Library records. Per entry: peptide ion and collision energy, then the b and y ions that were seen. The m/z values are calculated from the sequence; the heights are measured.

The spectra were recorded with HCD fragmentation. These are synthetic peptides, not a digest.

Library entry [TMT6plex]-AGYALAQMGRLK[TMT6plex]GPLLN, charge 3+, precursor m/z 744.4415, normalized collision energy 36
133.061	41	y1
246.145	22	y2
301.207	50	b1
358.229	28	b2
456.282	13	y4
513.303	22	y5
521.292	59	b3
592.329	83	b4
624.840	33	b10²⁺
705.413	100	b5
776.450	67	b6
856.016	17	y14²⁺
860.011	13	b12²⁺
870.561	20	y6
904.509	39	b7
966.059	24	y16²⁺
983.645	15	y7
993.590	41	b15²⁺
1035.549	13	b8

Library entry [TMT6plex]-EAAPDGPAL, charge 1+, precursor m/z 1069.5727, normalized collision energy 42
203.139	2	y2
300.192	9	y3
357.213	3	y4
359.213	100	b1
430.250	89	b2
501.287	28	b3
569.293	2	y6
713.367	10	b5
770.388	2	b6

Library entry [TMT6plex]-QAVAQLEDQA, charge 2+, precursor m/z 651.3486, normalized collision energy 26
218.114	15	y2
333.140	15	y3
358.229	3	b1
429.266	7	b2
462.183	5	y4
528.334	41	b3
575.267	5	y5
599.371	34	b4
703.326	2	y6
727.430	100	b5
774.363	2	y7
840.514	49	b6
969.557	62	b7
1084.584	32	b8

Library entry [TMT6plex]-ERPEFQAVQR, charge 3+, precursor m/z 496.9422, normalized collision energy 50
175.119	100	y1
258.161	10	b2²⁺
303.178	18	y2
306.687	3	b3²⁺
359.213	38	b1
371.208	49	b4²⁺
402.246	14	y3
439.230	1	y7²⁺
444.742	13	b5²⁺
473.283	41	y4
508.772	31	b6²⁺
515.314	5	b2
544.290	3	b7²⁺
601.342	12	y5
741.409	8	b4
748.410	15	y6
877.453	5	y7
888.478	6	b5
974.505	11	y8
1016.536	5	b6

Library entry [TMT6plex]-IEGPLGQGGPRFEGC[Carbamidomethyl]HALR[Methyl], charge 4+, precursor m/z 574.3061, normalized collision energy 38
189.135	7	y1
255.661	4	y4²⁺
302.219	2	y2
343.254	6	b1
364.187	2	y6²⁺
373.256	7	y3
472.297	9	b2
502.243	2	y8²⁺
510.315	4	y4
519.256	1	y14³⁺
529.318	100	b3
626.371	2	b4
628.819	3	y10²⁺
657.330	5	y11²⁺
685.841	32	y12²⁺
727.367	4	y6
739.455	7	b5
749.870	12	y13²⁺
778.381	47	y14²⁺
784.425	1	b13²⁺
796.477	5	b6
812.936	1	b14²⁺
834.923	10	y15²⁺
856.409	1	y7
892.951	1	b15²⁺
1003.478	2	y8

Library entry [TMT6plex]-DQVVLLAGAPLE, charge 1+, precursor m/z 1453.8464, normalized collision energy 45
261.145	2	y2
345.197	54	b1
358.197	2	y3
473.256	100	b2
572.324	83	b3
671.393	57	b4
784.477	21	b5
897.561	5	b6
968.598	1	b7

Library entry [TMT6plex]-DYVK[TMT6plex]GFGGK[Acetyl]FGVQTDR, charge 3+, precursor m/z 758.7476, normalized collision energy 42
175.119	100	y1
290.146	7	y2
345.197	76	b1
391.194	9	y3
482.797	11	b4²⁺
508.260	42	b2
511.308	6	b5²⁺
519.252	8	y4
584.842	6	b6²⁺
607.329	24	b3
613.353	8	b7²⁺
618.321	4	y5
641.863	9	b8²⁺
675.342	15	y6
726.916	26	b9²⁺
800.450	9	b10²⁺
822.410	12	y7
828.961	18	b11²⁺
834.457	7	y13²⁺
878.495	3	b12²⁺
883.991	2	y14²⁺
964.587	3	b4
965.523	6	y15²⁺
992.516	3	y8
1021.608	1	b5
1049.537	6	y9
1050.562	7	b15²⁺
1106.559	12	y10
1168.677	1	b6
1253.627	4	y11
1282.720	2	b8
1310.649	13	y12

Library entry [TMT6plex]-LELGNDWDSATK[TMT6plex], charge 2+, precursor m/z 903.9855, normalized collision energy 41
343.254	55	b1
376.276	39	y1
472.297	100	b2
477.323	30	y2
548.361	14	y3
585.381	22	b3
635.393	45	y4
642.402	14	b4
750.419	10	y5
756.445	11	b5
871.472	41	b6
936.499	13	y6
1051.526	3	y7
1057.552	3	b7
1165.569	1	y8
1172.578	14	b8
1222.590	3	y9
1259.611	4	b9
1330.648	2	b10
1335.674	2	y10
1464.717	1	y11

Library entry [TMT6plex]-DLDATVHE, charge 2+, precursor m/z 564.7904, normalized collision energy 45
148.060	2	y1
285.119	47	y2
345.197	34	b1
384.188	2	y3
458.281	15	b2
573.308	100	b3
644.345	52	b4
745.393	40	b5
844.461	3	b6